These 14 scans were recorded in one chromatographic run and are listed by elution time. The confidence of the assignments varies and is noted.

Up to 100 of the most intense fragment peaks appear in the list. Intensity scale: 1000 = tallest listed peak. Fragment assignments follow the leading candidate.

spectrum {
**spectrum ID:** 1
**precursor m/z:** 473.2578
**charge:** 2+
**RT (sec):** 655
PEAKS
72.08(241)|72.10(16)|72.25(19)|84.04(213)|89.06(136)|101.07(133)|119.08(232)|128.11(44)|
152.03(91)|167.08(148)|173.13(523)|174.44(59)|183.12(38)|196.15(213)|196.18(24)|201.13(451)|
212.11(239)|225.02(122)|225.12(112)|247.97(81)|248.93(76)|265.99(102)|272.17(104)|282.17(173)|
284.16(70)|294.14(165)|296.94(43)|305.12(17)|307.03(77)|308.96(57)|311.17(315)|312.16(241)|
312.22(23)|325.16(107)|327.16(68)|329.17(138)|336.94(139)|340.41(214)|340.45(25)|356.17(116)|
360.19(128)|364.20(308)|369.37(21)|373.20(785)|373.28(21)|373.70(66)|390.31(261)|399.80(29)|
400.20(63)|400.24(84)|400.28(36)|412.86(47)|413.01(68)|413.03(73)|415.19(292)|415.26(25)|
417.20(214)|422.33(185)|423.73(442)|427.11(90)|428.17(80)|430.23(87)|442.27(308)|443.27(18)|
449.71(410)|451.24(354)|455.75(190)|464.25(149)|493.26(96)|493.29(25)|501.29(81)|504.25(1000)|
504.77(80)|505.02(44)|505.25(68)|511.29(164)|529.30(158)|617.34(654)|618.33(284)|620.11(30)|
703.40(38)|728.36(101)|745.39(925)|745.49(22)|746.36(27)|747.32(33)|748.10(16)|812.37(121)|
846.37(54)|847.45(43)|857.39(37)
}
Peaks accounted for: 504.25 is y5 | 617.34 is y6 | 745.39 is y7 | 373.20 is y7²⁺ | 423.73 is y8²⁺ | 201.13 is b2 | 442.27 is b4 | 529.30 is b5 | 400.20 is y4-NH3 | 728.36 is y7-NH3 | 364.20 is y7-H2O²⁺ | 183.12 is b2-H2O | 311.17 is b3-H2O | 511.29 is b5-H2O | 173.13 is a2 | 464.25 is precursor-H2O²⁺ | 430.23 is internal TQLS | 72.08 is immonium V | 101.07 is immonium Q
Call: VTQLSGGQR (possible)

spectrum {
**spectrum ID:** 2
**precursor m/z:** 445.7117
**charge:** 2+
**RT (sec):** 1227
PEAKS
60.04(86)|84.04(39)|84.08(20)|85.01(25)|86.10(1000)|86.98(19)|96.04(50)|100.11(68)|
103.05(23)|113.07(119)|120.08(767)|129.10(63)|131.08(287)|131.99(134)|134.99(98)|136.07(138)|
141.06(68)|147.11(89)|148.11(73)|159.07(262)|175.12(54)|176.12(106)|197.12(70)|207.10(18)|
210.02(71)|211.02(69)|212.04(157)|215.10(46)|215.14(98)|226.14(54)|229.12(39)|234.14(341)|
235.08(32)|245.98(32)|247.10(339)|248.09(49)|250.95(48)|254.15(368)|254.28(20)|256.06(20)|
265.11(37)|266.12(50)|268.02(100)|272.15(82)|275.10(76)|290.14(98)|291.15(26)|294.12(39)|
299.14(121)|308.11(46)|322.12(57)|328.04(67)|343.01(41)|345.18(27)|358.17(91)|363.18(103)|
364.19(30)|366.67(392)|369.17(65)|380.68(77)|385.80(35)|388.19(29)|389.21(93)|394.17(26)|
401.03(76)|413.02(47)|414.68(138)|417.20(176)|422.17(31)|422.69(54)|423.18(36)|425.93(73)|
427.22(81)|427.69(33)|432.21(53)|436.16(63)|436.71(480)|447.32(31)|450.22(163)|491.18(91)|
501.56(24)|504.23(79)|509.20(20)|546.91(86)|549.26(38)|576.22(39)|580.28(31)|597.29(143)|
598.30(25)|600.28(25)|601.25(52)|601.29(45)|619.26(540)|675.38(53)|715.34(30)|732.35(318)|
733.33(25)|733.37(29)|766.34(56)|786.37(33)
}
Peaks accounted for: 175.12 is y1 | 290.14 is y2 | 389.21 is y3 | 504.23 is y4 | 619.26 is y5 | 732.35 is y6 | 366.67 is y6²⁺ | 417.20 is y7²⁺ | 159.07 is b2 | 601.29 is b6 | 601.25 is y5-H2O | 254.15 is b3-H2O | 369.17 is b4-H2O | 131.08 is a2 | 436.71 is precursor-H2O²⁺ | 86.10 is immonium L/I
Call: GTLDDVDR (likely)

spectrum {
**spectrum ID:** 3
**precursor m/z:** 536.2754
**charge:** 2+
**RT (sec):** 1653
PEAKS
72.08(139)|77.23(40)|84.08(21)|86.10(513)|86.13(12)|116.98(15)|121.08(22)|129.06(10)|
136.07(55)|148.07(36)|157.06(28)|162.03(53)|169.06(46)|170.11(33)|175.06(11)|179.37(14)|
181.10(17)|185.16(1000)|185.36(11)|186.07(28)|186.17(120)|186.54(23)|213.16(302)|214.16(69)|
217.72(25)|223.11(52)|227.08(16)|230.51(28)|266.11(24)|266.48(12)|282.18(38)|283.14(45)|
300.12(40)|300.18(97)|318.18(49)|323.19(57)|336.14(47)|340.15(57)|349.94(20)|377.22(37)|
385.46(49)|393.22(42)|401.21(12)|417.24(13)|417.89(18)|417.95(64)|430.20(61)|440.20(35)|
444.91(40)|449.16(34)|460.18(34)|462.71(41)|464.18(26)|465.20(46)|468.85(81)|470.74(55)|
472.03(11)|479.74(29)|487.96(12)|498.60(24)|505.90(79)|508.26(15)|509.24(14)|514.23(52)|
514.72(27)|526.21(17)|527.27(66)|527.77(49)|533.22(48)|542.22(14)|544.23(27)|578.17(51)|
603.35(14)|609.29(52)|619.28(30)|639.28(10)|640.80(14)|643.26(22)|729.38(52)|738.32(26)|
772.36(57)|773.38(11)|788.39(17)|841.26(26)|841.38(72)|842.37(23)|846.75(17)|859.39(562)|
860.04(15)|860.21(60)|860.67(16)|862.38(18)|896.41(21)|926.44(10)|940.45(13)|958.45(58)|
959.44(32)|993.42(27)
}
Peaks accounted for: 318.18 is y3 | 609.29 is y5 | 772.36 is y6 | 859.39 is y7 | 430.20 is y7²⁺ | 958.45 is y8 | 479.74 is y8²⁺ | 213.16 is b2 | 841.38 is y7-H2O | 842.37 is y7-NH3 | 940.45 is y8-H2O | 282.18 is b3-H2O | 185.16 is a2 | 527.27 is precursor-H2O²⁺ | 527.77 is precursor-NH3²⁺ | 542.22 is internal SYYQ | 72.08 is immonium V | 84.08 is immonium K-NH3 | 86.10 is immonium L/I | 186.17 is a2 iso1
Call: LVSYYQGNK (likely)

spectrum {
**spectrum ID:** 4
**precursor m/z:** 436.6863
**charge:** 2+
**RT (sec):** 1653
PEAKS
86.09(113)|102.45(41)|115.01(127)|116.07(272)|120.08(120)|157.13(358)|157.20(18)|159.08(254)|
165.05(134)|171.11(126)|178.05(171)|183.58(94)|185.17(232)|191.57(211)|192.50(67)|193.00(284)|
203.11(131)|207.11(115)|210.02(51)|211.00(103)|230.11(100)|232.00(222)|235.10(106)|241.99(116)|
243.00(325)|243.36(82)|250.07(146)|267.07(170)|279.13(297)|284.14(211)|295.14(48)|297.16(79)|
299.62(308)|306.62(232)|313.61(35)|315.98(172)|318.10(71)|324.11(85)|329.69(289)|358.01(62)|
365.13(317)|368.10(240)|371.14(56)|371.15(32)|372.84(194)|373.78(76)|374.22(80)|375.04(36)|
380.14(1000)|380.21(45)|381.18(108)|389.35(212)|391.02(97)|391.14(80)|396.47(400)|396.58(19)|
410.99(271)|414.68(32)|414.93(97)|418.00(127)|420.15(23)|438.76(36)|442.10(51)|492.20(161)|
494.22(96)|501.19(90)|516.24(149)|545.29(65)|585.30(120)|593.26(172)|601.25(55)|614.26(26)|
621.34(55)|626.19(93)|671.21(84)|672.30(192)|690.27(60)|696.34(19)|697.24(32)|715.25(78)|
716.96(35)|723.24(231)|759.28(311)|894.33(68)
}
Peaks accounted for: none
Call: unassigned

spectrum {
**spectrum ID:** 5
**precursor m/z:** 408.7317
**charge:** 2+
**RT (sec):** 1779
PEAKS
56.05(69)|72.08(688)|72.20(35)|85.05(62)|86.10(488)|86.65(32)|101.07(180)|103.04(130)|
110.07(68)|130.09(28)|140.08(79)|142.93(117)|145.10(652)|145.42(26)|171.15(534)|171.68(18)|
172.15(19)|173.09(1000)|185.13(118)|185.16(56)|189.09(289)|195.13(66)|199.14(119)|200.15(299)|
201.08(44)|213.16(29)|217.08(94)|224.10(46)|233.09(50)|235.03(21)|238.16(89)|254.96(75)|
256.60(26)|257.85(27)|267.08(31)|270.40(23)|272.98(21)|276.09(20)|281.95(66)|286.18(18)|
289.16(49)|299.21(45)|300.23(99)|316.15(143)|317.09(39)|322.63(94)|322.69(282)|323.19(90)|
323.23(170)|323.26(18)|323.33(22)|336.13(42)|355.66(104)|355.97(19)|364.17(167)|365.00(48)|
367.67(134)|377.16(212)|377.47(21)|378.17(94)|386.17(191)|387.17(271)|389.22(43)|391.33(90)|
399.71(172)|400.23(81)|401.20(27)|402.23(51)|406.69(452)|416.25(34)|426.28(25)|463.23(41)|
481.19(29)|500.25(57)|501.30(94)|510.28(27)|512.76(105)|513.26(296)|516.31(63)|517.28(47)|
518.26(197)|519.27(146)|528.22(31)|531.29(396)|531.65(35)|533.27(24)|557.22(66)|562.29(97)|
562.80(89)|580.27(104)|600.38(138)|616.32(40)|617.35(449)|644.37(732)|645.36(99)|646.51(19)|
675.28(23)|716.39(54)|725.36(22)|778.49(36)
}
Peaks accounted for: none
Call: not identified

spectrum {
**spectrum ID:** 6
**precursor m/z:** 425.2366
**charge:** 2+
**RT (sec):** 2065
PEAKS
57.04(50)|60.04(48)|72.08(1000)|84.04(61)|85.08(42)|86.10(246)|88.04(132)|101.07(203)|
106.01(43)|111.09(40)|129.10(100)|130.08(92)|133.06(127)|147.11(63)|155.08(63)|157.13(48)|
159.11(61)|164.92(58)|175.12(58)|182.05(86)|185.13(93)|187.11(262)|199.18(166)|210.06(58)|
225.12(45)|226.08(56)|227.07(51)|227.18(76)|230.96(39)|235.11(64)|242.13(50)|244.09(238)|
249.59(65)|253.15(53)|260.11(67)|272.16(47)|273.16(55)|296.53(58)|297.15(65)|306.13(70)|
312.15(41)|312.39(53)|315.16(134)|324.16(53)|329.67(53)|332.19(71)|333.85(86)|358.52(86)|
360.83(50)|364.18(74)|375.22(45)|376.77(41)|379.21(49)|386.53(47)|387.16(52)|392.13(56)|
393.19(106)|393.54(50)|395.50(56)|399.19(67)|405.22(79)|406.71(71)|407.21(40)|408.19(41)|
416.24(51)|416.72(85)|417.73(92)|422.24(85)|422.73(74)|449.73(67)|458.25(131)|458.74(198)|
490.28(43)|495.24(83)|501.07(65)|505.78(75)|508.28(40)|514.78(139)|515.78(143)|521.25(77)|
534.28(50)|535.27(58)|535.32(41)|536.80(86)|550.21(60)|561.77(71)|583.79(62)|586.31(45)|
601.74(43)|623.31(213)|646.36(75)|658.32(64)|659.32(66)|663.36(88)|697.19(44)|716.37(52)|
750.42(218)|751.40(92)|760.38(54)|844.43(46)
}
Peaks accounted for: none
Call: none found

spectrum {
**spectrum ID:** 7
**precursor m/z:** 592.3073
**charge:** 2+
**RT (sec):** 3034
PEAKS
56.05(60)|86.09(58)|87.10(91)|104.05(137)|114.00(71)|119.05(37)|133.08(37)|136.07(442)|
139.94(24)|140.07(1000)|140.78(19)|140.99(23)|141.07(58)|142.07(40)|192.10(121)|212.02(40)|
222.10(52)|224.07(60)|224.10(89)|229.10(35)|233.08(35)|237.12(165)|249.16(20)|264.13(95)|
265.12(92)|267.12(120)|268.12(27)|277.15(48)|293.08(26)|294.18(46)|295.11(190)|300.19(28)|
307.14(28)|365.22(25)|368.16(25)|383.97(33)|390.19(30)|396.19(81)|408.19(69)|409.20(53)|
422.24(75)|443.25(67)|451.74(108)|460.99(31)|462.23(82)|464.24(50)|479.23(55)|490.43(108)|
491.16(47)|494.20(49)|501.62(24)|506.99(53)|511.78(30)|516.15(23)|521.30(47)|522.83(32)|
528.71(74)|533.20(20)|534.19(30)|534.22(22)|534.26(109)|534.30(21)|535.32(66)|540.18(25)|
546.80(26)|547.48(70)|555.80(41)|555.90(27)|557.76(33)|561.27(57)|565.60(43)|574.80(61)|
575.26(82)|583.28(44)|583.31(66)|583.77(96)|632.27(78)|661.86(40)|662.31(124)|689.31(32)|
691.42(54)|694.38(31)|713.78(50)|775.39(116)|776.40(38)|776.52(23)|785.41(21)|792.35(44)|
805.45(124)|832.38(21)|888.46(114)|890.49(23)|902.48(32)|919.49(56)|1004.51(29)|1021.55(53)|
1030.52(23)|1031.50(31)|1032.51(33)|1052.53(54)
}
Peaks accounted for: 294.18 is y2 | 365.22 is y3 | 422.24 is y4 | 535.32 is y5 | 691.42 is y7 | 805.45 is y8 | 919.49 is y9 | 265.12 is b2 | 277.15 is y2-NH3 | 902.48 is y9-NH3 | 451.74 is y9-NH3²⁺ | 533.20 is b5-NH3 | 632.27 is b6-NH3 | 237.12 is a2 | 583.31 is precursor-H2O²⁺ | 86.09 is immonium L/I | 136.07 is immonium Y
Call: YTNNGVIGAFK (probable)
Mass error: -2.8 ppm
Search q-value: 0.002

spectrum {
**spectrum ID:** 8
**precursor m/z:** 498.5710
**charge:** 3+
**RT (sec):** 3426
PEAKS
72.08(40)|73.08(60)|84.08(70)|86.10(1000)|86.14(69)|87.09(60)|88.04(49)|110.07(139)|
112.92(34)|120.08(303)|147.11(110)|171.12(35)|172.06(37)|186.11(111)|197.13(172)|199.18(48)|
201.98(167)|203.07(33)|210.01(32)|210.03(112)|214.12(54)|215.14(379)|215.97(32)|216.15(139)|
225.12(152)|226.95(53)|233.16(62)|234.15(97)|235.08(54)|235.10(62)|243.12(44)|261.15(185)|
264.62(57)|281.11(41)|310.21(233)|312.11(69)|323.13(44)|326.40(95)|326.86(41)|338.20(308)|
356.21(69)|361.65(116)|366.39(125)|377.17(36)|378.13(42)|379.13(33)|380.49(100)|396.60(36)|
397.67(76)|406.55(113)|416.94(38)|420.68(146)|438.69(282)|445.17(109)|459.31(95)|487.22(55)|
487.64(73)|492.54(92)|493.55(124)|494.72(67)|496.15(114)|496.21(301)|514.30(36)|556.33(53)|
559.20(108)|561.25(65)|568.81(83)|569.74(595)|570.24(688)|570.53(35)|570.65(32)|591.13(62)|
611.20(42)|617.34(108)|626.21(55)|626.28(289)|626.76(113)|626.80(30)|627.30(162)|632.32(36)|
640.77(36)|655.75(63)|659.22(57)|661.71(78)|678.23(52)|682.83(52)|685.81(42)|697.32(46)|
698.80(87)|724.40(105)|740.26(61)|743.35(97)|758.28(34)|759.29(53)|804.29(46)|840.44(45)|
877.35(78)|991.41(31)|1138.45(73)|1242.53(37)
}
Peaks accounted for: 147.11 is y1 | 234.15 is y2 | 632.32 is y6 | 438.69 is y8²⁺ | 991.41 is y9 | 496.21 is y9²⁺ | 569.74 is y10²⁺ | 626.28 is y11²⁺ | 682.83 is y12²⁺ | 743.35 is y7-H2O | 225.12 is b2-H2O | 338.20 is b3-H2O | 1242.53 is b11-H2O | 215.14 is a2 | 378.13 is internal FDD | 84.08 is immonium K-NH3 | 86.10 is immonium L/I | 110.07 is immonium H | 120.08 is immonium F | 570.24 is y10²⁺ iso1
Call: ELIFDDEGHGFSK (probable)
Mass error: +5.2 ppm
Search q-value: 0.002
Taxon: Haloferax mediterranei

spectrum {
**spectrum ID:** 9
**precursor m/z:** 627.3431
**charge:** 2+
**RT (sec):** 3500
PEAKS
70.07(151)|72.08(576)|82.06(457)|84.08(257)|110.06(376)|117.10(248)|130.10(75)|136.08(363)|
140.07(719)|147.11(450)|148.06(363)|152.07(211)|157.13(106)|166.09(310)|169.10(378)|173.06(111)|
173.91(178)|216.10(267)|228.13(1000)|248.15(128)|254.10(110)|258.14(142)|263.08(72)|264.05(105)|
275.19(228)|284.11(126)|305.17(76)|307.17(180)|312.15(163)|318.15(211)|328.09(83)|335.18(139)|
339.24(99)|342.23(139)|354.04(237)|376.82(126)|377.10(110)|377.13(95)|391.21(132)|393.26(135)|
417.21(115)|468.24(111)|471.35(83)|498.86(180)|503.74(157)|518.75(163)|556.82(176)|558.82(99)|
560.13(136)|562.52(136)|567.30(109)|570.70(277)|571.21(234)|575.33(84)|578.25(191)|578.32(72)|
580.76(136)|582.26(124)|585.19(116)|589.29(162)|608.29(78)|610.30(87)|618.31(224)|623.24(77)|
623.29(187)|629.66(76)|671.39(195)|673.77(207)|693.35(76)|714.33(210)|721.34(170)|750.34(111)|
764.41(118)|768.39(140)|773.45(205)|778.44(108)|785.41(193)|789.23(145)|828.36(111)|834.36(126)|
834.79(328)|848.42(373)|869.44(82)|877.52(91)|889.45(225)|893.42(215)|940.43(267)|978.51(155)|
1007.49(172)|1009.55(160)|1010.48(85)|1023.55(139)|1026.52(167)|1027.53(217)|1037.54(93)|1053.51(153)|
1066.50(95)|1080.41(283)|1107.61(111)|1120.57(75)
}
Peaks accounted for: none
Call: no confident match

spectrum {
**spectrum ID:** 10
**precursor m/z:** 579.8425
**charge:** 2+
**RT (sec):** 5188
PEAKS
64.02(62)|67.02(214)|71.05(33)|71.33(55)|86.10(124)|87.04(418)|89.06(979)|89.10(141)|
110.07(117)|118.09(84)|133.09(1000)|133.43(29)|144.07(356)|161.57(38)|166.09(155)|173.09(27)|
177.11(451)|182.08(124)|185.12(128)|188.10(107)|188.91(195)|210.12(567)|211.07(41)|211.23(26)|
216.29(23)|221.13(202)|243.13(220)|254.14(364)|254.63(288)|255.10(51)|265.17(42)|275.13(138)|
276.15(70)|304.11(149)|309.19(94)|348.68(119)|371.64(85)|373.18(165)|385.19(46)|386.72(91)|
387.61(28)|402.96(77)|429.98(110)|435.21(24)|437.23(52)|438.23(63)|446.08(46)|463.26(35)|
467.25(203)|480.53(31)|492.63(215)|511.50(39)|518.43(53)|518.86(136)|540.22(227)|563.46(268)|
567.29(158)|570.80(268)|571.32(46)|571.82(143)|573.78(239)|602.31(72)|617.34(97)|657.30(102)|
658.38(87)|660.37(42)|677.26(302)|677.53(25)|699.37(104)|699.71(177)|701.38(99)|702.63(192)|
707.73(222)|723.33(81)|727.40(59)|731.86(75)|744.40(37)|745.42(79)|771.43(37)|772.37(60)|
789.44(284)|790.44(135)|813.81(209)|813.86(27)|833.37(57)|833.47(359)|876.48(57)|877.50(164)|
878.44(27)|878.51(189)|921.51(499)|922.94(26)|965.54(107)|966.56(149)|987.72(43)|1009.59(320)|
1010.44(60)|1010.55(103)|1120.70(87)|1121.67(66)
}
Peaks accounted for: none
Call: unidentified

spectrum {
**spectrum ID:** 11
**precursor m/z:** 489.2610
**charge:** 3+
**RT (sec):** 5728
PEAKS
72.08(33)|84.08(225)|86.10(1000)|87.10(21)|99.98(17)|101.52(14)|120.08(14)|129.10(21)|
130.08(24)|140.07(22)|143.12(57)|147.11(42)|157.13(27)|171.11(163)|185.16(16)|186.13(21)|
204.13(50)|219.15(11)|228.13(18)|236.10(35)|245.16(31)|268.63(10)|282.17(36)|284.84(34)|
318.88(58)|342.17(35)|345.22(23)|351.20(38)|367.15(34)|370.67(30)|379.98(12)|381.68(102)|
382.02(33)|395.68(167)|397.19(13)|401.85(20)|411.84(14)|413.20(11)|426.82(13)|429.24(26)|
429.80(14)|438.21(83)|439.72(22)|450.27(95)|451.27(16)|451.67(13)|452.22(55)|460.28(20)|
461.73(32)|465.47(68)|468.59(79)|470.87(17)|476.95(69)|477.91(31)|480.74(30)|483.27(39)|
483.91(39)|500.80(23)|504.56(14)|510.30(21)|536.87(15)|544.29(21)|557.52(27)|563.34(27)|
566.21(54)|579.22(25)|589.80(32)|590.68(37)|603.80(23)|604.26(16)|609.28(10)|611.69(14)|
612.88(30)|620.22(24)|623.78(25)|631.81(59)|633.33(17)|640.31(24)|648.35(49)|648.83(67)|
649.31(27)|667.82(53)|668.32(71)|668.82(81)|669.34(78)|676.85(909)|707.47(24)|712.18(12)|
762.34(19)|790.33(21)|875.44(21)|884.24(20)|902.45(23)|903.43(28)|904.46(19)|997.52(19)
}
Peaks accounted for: none
Call: no reliable match

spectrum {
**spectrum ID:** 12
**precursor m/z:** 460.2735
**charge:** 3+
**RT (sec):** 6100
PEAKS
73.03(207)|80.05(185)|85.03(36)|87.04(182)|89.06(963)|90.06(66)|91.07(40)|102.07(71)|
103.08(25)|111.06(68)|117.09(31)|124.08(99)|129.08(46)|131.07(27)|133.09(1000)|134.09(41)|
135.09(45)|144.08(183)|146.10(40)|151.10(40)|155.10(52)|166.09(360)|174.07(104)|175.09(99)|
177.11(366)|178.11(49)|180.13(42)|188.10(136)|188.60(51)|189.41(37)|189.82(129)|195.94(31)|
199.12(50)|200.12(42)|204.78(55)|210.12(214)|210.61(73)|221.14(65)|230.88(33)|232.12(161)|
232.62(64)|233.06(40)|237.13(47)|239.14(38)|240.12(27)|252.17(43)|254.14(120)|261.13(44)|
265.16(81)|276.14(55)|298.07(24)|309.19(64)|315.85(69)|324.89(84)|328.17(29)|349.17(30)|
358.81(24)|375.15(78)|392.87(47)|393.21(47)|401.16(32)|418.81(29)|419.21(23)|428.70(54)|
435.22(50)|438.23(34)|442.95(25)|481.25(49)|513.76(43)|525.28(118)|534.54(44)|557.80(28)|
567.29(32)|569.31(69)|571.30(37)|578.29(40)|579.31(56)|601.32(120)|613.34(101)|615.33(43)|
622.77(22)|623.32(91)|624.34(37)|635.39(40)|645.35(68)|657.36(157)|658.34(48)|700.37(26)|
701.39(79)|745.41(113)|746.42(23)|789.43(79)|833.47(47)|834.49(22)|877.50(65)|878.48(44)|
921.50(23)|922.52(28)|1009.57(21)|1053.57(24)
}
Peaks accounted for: none
Call: no reliable match

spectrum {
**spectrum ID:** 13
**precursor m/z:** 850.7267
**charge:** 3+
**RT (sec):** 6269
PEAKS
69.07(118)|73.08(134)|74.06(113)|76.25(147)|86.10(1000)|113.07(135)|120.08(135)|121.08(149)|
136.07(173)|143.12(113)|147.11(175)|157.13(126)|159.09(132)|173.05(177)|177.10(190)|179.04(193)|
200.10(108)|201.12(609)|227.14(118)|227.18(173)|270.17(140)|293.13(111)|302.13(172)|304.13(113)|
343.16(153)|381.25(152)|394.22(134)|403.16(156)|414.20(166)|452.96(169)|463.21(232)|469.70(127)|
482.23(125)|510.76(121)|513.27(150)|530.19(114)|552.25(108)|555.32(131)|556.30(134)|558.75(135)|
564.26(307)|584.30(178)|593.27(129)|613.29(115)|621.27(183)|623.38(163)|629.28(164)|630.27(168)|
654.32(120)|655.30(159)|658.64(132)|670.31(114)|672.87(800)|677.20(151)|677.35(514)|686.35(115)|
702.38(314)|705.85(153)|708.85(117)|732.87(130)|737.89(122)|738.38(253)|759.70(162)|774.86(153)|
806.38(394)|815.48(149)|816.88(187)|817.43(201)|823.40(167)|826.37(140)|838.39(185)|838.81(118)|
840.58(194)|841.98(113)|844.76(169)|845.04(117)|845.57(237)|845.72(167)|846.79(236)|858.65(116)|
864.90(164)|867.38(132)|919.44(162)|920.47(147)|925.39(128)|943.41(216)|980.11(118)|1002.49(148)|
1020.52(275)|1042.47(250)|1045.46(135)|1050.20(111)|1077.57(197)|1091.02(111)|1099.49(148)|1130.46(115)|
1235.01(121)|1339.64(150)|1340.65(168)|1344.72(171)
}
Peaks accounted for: none
Call: unidentified
Some peaks fit a peptide that may have been co-isolated: DLGDEVDGAAVGIDGFTLELTGGSDK (3+, m/z 851.06): 147.11 is y1 | 564.26 is y6 | 629.28 is b6 | 677.35 is y7 | 1020.52 is y10 | 1042.47 is b11 | 1099.49 is b12 | 1339.64 is y13

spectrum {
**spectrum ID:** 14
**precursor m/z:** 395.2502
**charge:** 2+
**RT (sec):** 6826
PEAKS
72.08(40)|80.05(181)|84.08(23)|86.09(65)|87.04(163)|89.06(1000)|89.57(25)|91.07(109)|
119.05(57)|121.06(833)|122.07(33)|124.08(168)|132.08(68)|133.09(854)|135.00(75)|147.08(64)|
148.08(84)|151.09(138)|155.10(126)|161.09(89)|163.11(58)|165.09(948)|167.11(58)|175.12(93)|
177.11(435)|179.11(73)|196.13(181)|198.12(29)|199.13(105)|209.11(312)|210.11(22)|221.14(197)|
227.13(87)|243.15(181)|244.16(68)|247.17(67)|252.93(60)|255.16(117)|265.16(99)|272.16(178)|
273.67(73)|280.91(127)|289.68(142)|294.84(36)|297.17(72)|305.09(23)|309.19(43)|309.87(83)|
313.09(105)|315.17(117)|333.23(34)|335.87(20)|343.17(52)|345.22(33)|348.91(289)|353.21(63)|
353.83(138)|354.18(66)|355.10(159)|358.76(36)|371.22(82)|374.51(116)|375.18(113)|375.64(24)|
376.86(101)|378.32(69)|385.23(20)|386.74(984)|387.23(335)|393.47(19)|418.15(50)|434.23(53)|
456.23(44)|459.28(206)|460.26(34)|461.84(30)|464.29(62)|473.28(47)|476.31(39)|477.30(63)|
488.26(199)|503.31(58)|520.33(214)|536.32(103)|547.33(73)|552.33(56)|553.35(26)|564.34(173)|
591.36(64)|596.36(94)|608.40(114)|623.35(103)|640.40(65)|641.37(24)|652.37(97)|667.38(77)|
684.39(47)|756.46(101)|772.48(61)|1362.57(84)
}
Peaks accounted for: none
Call: no confident match

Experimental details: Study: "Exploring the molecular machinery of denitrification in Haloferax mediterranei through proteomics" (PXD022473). This sample is of Haloferax mediterranei ATCC 33500 origin. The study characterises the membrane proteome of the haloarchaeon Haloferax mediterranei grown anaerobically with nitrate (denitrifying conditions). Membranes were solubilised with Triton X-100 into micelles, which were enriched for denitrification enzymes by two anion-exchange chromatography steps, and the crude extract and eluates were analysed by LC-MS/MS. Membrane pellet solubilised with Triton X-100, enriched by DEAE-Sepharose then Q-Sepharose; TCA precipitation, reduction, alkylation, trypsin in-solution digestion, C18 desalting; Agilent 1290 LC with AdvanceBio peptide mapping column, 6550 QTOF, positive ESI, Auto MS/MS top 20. Recorded for this sample: strain: R-4 (ATCC 33500); material: membrane fraction (detergent micelles); genotype: wild type; treatment: anaerobic with 50 mM nitrate (denitrifying); time: 6 days anaerobic incubation; medium: 20% salt water with 0.5% yeast extract; extract: Triton X-100 solubilised membrane proteins; method: reversed-phase peptide LC, positive ESI QTOF, Auto MS/MS. Cleaved with trypsin. Fragmentation | CID.